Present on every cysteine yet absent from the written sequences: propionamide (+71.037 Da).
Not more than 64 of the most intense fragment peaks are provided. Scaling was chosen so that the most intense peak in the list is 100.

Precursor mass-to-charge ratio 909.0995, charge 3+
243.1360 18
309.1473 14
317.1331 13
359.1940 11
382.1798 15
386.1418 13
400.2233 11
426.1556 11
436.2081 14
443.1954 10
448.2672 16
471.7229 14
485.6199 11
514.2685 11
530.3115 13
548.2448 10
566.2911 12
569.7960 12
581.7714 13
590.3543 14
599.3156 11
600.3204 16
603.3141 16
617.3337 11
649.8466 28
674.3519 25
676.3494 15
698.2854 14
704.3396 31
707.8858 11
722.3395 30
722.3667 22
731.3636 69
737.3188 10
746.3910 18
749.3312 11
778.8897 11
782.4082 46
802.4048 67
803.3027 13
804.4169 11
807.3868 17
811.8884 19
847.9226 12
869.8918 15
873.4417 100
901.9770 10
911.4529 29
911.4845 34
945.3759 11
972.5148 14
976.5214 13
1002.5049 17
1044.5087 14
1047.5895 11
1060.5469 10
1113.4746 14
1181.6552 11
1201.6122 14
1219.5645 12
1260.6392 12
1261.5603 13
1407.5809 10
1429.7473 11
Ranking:
#1 FICTSVPVDADMCAASVAAGGAEELR, probability 90%
PTMs: only the fixed ones; Theoretical neutral mass: 2724.2557 Da; Intensity explained: 33%; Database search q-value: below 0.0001; Protein match: Neuronal pentraxin-1 (NPTX1, Q15818); Residues the ladder does not order: F1-V6, P7-D11, M12-C13, A14-S16, A22-R26
Ions assigned:
617.3337: y5
674.3519: y6
731.3636: y7
802.4048: y8
873.4417: y9
972.5148: y10
1201.6122: y13
722.3667: b6
1219.5645: b11
400.2233: y3-NH3
599.3156: y5-H2O
704.3396: b6-H2O

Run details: Organism: Homo sapiens. The sample: material: cerebral cortex; clinical group: Alzheimer disease; extract: sarkosyl-insoluble fraction. Protease: trypsin. MS instrument: timsTOF Pro.